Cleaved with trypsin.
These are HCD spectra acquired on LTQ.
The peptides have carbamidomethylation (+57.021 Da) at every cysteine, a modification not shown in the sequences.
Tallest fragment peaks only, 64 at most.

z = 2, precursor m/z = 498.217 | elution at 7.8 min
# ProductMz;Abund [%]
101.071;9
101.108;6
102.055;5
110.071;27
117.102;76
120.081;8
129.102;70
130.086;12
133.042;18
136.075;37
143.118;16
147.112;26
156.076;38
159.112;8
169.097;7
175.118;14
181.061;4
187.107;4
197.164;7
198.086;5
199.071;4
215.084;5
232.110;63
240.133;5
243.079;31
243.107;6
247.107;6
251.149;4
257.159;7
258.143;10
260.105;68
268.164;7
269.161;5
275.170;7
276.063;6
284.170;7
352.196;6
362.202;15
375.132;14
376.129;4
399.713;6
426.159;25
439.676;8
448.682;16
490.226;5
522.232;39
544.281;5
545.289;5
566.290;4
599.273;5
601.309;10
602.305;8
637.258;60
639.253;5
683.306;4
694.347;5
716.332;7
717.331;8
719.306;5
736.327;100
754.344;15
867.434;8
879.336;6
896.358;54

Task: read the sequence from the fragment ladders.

Taking the precursor at m/z 498.217 with its charge of 2+, we get a neutral mass of 994.419 Da.

Start at 19.018 (water plus a proton) and follow the y series from the C-terminus:
y1 147.112: +128.094 = K
y2 275.170: +128.058 = Q
y3 362.202: +87.032 = S
y4 522.232: +160.030 = C(+57.02)
y5 637.258: +115.026 = D
y6 736.327: +99.069 = V
y7 896.358: +160.031 = C(+57.02)
From: last y ion; to: whole peptide (MH+); difference: 99.07 = V

VCVDCSQK, calculated mass 994.421 Da, is the peptide that was matched.

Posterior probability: 0.99
Identified fragments: 101.071 = immonium Q; 101.108 = immonium K; 129.102 = y1-H2O; 130.086 = y1-NH3; 133.042 = immonium C(cam); 147.112 = y1; 232.110 = a2; 257.159 = y2-H2O; 258.143 = y2-NH3; 260.105 = b2; 275.170 = y2; 276.063 = DC internal; 362.202 = y3; 375.132 = CVD internal; 376.129 = CSQ internal; 439.676 = y7-H2O(2+); 448.682 = y7(2+); 522.232 = y4; 637.258 = y5; 719.306 = y6-NH3; 736.327 = y6; 879.336 = y7-NH3; 896.358 = y7